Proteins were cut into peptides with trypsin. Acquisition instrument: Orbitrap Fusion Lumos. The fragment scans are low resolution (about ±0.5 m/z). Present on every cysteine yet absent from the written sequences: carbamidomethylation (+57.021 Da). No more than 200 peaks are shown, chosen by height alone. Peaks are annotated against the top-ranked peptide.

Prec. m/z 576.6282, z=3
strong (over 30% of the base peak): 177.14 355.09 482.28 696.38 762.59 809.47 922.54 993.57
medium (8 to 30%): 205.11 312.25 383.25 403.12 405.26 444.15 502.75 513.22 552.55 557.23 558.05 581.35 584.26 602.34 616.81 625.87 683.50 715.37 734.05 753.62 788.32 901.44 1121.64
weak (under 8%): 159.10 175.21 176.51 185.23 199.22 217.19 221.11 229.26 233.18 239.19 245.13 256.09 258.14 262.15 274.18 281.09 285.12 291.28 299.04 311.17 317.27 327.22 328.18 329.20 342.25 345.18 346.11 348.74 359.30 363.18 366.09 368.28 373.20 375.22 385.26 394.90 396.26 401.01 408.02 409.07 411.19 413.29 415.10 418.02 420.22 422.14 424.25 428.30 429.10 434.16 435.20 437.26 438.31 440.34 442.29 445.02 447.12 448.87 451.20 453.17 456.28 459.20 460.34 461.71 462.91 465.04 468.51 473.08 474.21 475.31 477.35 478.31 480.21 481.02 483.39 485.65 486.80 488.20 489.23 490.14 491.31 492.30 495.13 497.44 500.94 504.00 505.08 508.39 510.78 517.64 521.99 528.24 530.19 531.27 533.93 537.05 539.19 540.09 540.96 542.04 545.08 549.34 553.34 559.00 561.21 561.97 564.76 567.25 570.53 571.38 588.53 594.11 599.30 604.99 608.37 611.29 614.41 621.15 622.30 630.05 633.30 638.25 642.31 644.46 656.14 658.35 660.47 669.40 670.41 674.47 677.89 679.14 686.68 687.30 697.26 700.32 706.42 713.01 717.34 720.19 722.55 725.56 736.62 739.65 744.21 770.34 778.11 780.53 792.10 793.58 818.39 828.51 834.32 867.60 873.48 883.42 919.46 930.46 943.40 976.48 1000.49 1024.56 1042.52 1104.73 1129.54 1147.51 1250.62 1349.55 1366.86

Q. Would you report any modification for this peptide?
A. No modifications to list.

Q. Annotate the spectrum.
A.
ion	m/z
y_1	175.21
y_2	312.25
y_3	383.25
y_4	482.28
y_5	581.35
y_6	696.38
y_7	809.47
y_7(2+)	405.26
y_8	922.54
y_9	993.57
y_10	1121.64
y_11(2+)	625.87
y_12(2+)	683.50
y_13(2+)	734.05
y_14(2+)	762.59
y_15(3+)	558.05
b_2	205.11
b_3	262.15
b_4	363.18
b_9	919.46
b_11	1147.51
y_10-H2O(2+)	552.55
y_11-H2O(2+)	616.81
y_14-H2O(2+)	753.62
b_8-H2O	788.32
b_9-H2O	901.44
a_2	177.14
y_4 M+1	483.39
y_6 M+1	697.26

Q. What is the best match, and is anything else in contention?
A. GFGTDEQAIIDVVAHR
Confidence: almost certain, 99%

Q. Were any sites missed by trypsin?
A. The peptide contains none.